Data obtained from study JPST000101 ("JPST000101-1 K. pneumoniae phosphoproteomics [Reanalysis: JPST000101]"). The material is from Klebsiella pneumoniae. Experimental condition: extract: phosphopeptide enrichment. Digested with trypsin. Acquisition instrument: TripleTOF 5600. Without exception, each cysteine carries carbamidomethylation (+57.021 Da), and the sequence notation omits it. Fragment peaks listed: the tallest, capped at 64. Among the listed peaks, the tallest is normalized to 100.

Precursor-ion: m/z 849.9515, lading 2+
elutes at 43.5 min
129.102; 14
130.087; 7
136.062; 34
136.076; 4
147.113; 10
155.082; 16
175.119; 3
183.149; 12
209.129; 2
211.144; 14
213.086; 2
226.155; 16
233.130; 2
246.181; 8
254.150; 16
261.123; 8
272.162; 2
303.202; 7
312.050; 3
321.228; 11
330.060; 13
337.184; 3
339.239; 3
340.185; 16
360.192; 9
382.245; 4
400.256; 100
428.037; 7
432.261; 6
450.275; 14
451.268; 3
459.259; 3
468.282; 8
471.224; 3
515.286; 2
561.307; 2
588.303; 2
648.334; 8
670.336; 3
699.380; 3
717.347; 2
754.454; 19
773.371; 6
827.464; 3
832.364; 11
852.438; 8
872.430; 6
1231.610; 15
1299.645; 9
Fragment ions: 129.102 y1-18, 130.087 y1-17, 136.076 immonium Y, 147.113 y1, 155.082 PG internal, 183.149 PL-28 internal, 209.129 b2-17, 211.144 PL internal, 213.086 DP internal, 226.155 b2, 233.130 PY-28 internal, 246.181 y2, 254.150 PGV internal, 261.123 PY internal, 303.202 y3, 321.228 b3-18, 339.239 b3, 340.185 PLE internal, 360.192 PYV internal, 382.245 y4-18, 400.256 y4, 450.275 b4-18, 459.259 PYVV internal, 468.282 b4, 515.286 y5, 588.303 PYVVE internal, 717.347 PYVVEE internal, 773.371 y7, 827.464 b7, 872.430 y8, 1231.610 y11, 1299.645 b11
Candidate peptides:
1) KPLEPYVVEEDPGVK (prob. 0.99)
Formula: C78H123N17O25; Error: +0.5 ppm; Neutral mass: 1697.888 Da; Stretches of unproven order: K1-P2, P5-V7